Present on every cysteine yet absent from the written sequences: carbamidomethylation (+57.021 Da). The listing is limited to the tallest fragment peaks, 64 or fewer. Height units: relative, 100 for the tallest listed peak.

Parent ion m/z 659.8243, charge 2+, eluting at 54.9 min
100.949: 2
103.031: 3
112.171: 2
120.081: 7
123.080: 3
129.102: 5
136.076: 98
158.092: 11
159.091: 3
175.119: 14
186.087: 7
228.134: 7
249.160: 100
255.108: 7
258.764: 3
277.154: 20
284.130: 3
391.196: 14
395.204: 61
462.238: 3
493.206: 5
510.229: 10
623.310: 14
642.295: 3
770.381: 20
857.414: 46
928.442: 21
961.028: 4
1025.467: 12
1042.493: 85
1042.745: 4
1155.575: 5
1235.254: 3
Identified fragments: 120.081 = F immonium | 136.076 = Y immonium | 158.092 = y1-NH3 | 175.119 = y1 | 186.087 = int. NA | 228.134 = int. IN | 249.160 = a2 | 277.154 = b2 | 391.196 = b3 | 395.204 = y3 | 462.238 = b4 | 493.206 = y4-NH3 | 510.229 = y4 | 623.310 = y5 | 770.381 = y6 | 857.414 = y7 | 928.442 = y8 | 1025.467 = y9-NH3 | 1042.493 = y9 | 1155.575 = y10
Top candidate: YINASFIDGYR
Reliability: low
Also possible: YINASFLDGYR [low]
The sequence fits with Ile and with Leu.
Observed mass: 1317.634 Da

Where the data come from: The study's record names Mus musculus and Rattus norvegicus. enzyme=trypsin.